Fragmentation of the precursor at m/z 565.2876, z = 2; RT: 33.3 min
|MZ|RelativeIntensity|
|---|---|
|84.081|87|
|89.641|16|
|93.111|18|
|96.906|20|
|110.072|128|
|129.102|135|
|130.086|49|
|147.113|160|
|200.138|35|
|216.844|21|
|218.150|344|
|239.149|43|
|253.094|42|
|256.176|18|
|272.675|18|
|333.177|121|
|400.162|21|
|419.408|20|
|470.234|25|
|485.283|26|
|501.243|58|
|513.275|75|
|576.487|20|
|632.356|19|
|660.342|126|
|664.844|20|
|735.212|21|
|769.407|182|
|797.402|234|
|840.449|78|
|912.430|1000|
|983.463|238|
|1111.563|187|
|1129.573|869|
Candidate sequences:
  VRQEFHDAK: high, 90%
Monoisotopic mass: 1128.5676 Da
Precursor error: -6.2 ppm
Intensity explained: 88%
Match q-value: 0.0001
Precursor neutral mass: 1128.561 Da
Residues the ladder does not order: V1-R2, Q3-E4
Marked peaks:
* 147.11 = y1 +K
* 218.15 = y2 +A
* 333.18 = y3 +D
* 470.23 = y4 +H
* 256.18 = b2 +VR
* 513.28 = b4 +QE
* 660.34 = b5 +F
* 797.40 = b6 +H
* 912.43 = b7 +D
* 983.46 = b8 +A
* 129.10 = y1-H2O
* 130.09 = y1-NH3
* 200.14 = y2-H2O
* 239.15 = b2-NH3
* 485.28 = a4
* 769.41 = a6
* 1129.57 = prec
* 253.09 = internal HD
* 400.16 = internal FHD
* 84.08 = imm(K-NH3)
* 110.07 = imm(H)

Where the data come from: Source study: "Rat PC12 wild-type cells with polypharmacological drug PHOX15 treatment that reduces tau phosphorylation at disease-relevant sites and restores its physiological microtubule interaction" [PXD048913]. The sample comes from Rattus norvegicus. Digestion protease: trypsin. Instrument of acquisition: Q Exactive.